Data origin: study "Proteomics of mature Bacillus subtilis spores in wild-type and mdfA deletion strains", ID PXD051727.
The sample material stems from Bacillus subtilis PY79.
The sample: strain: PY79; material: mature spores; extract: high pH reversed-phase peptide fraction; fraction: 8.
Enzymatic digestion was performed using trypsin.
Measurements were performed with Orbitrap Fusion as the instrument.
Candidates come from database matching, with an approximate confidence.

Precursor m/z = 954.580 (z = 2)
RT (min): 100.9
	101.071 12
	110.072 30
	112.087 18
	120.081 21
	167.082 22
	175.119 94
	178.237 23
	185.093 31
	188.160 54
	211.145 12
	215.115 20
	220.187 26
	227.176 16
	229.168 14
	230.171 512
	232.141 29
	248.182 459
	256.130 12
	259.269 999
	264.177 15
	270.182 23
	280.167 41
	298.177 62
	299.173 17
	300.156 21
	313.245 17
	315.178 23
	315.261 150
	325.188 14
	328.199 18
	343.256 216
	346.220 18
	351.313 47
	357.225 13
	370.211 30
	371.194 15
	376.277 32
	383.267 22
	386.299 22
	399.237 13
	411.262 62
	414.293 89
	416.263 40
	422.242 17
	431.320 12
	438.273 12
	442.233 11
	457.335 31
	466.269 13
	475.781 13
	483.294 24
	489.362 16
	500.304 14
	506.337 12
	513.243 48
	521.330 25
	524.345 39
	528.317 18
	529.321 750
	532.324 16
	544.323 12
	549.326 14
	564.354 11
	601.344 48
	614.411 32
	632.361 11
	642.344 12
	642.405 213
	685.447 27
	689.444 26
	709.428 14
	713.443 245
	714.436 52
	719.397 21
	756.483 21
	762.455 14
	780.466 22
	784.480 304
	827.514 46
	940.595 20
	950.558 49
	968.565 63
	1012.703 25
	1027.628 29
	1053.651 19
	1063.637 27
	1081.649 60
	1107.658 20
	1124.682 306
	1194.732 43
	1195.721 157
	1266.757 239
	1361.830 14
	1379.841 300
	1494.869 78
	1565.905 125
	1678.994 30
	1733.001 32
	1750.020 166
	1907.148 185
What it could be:
  [TMT6plex]-LADIAAPSILLGQAIGR - 99%
Chemical formula: C83[13C]4H151N22[15N]O24 | Share of listed intensity explained: 64% | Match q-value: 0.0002 | Species: Bacillus subtilis | Precursor neutral mass: 1907.145 Da
Ion assignments: 175.119 [y1]; 232.141 [y2]; 416.263 [y4]; 544.323 [y5]; 601.344 [y6]; 827.514 [y8]; 940.595 [y9]; 1027.628 [y10]; 1124.682 [y11]; 1195.721 [y12]; 1266.757 [y13]; 1379.841 [y14]; 1494.869 [y15]; 1565.905 [y16]; 343.256 [b1]; 414.293 [b2]; 529.321 [b3]; 642.405 [b4]; 713.443 [b5]; 784.480 [b6]; 968.565 [b8]; 1081.649 [b9]; 1194.732 [b10]; 215.115 [y2-NH3]; 328.199 [y3-NH3]; 399.237 [y4-NH3]; 1107.658 [y11-NH3]; 1361.830 [y14-H2O]; 950.558 [b8-H2O]; 1063.637 [b9-H2O]; 315.261 [a1]; 386.299 [a2]; 614.411 [a4]; 685.447 [a5]; 756.483 [a6]; 1053.651 [a9]; 167.082 [internal-PS-H2O]; 185.093 [internal-PS]; 227.176 [internal-IL]; 256.130 [internal-APS]; 280.167 [internal-PSI-H2O]; 298.177 [internal-PSI]; 299.173 [internal-LGQ]; 300.156 [internal-ADI]; 370.211 [internal-LGQA]; 371.194 [internal-ADIA]; 411.262 [internal-PSIL]; 524.345 [internal-PSILL]; 101.071 [Q immonium]; 112.087 [R-NH3 immonium]; 230.171 [tag ion]